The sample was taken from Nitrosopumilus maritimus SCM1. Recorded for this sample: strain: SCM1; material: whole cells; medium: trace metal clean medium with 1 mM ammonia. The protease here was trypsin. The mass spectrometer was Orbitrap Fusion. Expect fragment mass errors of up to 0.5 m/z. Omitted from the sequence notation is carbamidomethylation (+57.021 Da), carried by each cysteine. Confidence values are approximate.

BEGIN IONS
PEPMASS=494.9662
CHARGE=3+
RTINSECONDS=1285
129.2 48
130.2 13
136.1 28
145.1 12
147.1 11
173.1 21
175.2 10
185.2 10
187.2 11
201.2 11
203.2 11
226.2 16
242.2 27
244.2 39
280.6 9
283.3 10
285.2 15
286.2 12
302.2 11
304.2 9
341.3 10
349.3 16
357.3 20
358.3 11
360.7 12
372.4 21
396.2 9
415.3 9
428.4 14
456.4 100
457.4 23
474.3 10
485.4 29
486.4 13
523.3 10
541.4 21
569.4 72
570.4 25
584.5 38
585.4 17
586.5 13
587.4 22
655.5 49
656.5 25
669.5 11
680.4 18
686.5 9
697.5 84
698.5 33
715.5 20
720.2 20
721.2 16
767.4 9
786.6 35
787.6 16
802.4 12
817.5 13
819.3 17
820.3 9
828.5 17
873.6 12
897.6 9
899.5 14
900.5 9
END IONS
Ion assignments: a1 or y1-18 = 129.2 | y1 = 147.1 | y2 = 244.2 | b5^2 = 285.2 | b6^2 = 349.3 | b3 = 357.3 | y3 = 372.4 | a4 = 428.4 | b4 = 456.4 | b4 isotope = 457.4 | y4 = 485.4 | y4 isotope = 486.4 | a5 = 541.4 | b5 = 569.4 | b5 isotope = 570.4 | y5 = 584.5 | y5 isotope = 585.4 | y6 = 655.5 | y6 isotope = 656.5 | b6 = 697.5 | b6 isotope = 698.5 | y7 = 786.6 | y7 isotope = 787.6 | b7 = 828.5 | b8 = 899.5 | b8 isotope = 900.5
Sequences that fit:
1) RAEVLQMAVLKPK (0.99)
Modified residues: none | Theoretical neutral mass: 1481.8752 Da | Error: +1.1 ppm | Explained intensity: 62% | Cleavages seen: 10 of 12 | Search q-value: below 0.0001 | Protein: FeS assembly ATPase SufC (Nmar_0516, A9A1Z9) | Position in protein: 159-171 | Measured neutral mass: 1481.877 Da